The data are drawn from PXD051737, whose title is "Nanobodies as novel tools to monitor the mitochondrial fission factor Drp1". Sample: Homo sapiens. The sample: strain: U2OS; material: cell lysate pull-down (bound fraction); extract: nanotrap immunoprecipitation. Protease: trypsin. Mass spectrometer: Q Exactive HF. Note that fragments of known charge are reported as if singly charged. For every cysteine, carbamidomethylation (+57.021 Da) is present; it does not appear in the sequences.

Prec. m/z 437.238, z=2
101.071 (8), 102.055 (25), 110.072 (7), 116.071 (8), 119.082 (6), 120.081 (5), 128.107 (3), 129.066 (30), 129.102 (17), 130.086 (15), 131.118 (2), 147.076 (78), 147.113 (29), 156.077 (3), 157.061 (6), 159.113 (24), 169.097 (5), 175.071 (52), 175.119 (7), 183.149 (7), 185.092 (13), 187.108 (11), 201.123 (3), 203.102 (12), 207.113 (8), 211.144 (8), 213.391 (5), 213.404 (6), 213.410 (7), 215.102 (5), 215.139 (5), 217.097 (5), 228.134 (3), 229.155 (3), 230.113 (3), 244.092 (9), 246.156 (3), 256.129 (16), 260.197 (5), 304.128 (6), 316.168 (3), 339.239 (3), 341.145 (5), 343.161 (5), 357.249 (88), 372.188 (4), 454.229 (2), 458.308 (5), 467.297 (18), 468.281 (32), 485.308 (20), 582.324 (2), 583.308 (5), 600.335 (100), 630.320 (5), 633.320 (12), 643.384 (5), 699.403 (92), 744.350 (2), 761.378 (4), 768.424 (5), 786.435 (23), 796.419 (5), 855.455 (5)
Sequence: SSVDQPLK
ID confidence: almost certain
Modified residues: none
Calculated mass: 872.4603 Da
Source protein: F-actin-capping protein subunit beta (CAPZB, P47756)
Location: 41-48
Species: Homo sapiens
Precursor neutral mass: 872.461 Da
Specificity: one end was not made by the enzyme
Order taken from the database: none
Peak identities: y1 +K at 147.113, y2 +L at 260.197, y3 +P at 357.249, y4 +Q at 485.308, y5 +D at 600.335, y6 +V at 699.403, y7 +S at 786.435, b2 +SS at 175.071, y1-H2O at 129.102, y1-NH3 at 130.086, y3-H2O at 339.239, y4-H2O at 467.297, y4-NH3 at 468.281, y5-H2O at 582.324, y5-NH3 at 583.308, y7-H2O at 768.424, b2-H2O at 157.061, b3-H2O at 256.129, a2 at 147.076, internal SV-CO at 159.113, internal SV-H2O at 169.097, internal PL-CO at 183.149, internal SV at 187.108, internal PL at 211.144, internal VD at 215.102, internal DQ at 244.092, internal DQP at 341.145, internal VDQ at 343.161, internal DQPL at 454.229, imm Q at 101.071